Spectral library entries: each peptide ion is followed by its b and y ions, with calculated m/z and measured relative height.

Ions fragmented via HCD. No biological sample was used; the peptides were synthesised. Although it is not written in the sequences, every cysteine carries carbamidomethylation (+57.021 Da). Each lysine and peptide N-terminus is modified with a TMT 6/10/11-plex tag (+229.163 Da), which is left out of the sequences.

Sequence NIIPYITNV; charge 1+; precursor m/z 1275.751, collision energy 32
- [570.381,100] b3
- [457.297,77] b2
- [344.213,25] b1
- [830.497,16] b5
- [706.377,11] y6
- [943.581,11] b6
- [667.434,3] b4
- [1044.629,3] b7
- [333.177,2] y3
- [819.461,2] y7
- [1158.672,2] b8
- [232.129,1] y2

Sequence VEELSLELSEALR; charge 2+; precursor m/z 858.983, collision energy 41
- [175.119,100] y1
- [587.324,67] b3
- [787.440,65] b5
- [1029.567,53] b7
- [329.239,49] b1
- [458.281,49] b2
- [359.240,47] y3
- [688.399,39] y6
- [700.408,39] b4
- [900.524,28] b6
- [1130.642,21] y10
- [1017.557,20] y9
- [1388.727,19] y12
- [1259.684,14] y11
- [288.203,11] y2
- [575.315,11] y5
- [930.525,10] y8
- [817.441,9] y7
- [488.283,8] y4
- [1142.651,8] b8
- [1229.683,5] b9
- [1358.725,4] b10
- [1429.762,2] b11

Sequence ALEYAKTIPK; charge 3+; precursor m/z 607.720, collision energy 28
- [473.328,100] y2
- [674.916,99] b8(2+)
- [618.374,46] b7(2+)
- [639.913,33] y7(2+)
- [567.850,29] b6(2+)
- [543.334,18] b3
- [301.207,17] b1
- [760.976,16] y9(2+)
- [522.863,14] y5(2+)
- [687.460,13] y4
- [704.434,13] y8(2+)
- [558.381,12] y6(2+)
- [586.413,10] y3
- [414.291,9] b2
- [376.276,6] y1
- [777.434,4] b5

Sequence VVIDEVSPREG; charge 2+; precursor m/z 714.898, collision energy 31
- [773.379,100] y7
- [656.418,95] b4
- [1100.558,65] y10
- [329.239,62] b1
- [644.336,44] y6
- [785.461,44] b5
- [971.561,38] b7
- [428.307,36] b2
- [612.861,35] b9(2+)
- [1001.490,30] y9
- [677.382,22] b10(2+)
- [884.529,22] b6
- [888.406,22] y8
- [458.236,19] y4
- [541.391,19] b3
- [545.268,11] y5
- [361.183,1] y3

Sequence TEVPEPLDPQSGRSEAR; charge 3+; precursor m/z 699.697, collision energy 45
- [460.260,100] b2
- [494.252,65] y9(2+)
- [246.156,48] y2
- [559.329,45] b3
- [175.119,28] y1
- [331.218,22] b1
- [785.424,18] b5
- [462.231,9] y4
- [987.497,5] y9
- [656.382,4] b4
- [375.199,3] y3
- [381.696,3] y7(2+)
- [445.726,3] y8(2+)
- [656.834,2] y12(2+)
- [762.385,2] y7
- [1110.588,1] b8

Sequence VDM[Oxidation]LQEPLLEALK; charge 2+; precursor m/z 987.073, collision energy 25
- [1012.660,100] y7
- [961.486,80] b6
- [444.266,77] b2
- [376.276,61] y1
- [560.397,50] y3
- [1141.703,32] y8
- [329.239,31] b1
- [832.444,31] b5
- [1529.881,27] y11
- [489.360,24] y2
- [1597.871,24] b12
- [704.385,23] b4
- [1269.762,23] y9
- [1413.750,23] b10
- [689.440,22] y4
- [1644.908,17] y12
- [591.301,15] b3
- [1484.787,15] b11
- [1284.707,14] b9
- [802.524,13] y5
- [1171.623,11] b8
- [1382.846,11] y10

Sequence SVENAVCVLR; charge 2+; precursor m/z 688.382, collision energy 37
- [730.393,100] b5
- [175.119,94] y1
- [829.462,71] b6
- [659.356,62] b4
- [317.202,46] b1
- [989.492,46] b7
- [831.451,37] y7
- [545.313,34] b3
- [960.493,28] y8
- [1059.562,28] y9
- [416.271,21] b2
- [530.284,16] y9(2+)
- [1088.561,16] b8
- [717.408,14] y6
- [387.271,13] y3
- [288.203,11] y2
- [547.302,11] y4
- [646.370,11] y5